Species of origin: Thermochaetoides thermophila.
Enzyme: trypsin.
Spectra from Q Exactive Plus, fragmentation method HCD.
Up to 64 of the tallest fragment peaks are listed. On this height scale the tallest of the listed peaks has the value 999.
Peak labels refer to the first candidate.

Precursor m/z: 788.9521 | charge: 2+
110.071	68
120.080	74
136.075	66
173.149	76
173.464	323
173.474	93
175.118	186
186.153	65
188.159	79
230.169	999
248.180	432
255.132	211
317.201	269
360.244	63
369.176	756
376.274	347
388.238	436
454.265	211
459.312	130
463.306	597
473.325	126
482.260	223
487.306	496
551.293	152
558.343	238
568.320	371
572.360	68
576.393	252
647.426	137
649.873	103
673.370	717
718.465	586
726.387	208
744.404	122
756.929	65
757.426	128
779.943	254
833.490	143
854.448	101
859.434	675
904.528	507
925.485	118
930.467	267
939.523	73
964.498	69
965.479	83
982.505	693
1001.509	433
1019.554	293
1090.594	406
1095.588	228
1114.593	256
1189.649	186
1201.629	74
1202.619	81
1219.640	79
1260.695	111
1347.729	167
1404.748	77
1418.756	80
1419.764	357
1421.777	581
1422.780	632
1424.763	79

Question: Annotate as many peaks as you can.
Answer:
tag ion: 230.169
b(1): 317.201
a(2): 360.244
y(1): 376.274
b(2): 388.238
a(3): 459.312
y(2): 463.306
b(3): 487.306
b(4): 558.343
y(3): 576.393
y(4): 647.426
b(5): 673.370
y(5): 718.465
b(6): 744.404
precursor-H2O 2+: 779.943
y(6): 833.490
b(7): 859.434
y(7): 904.528
b(8): 930.467
b(9): 1001.509
y(8): 1019.554
y(9): 1090.594
b(10): 1114.593
y(10): 1189.649
b(11): 1201.629
y(11): 1260.695

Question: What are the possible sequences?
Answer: (tmt)-SAVADADAAISK(tmt)
Confidence in the match: confident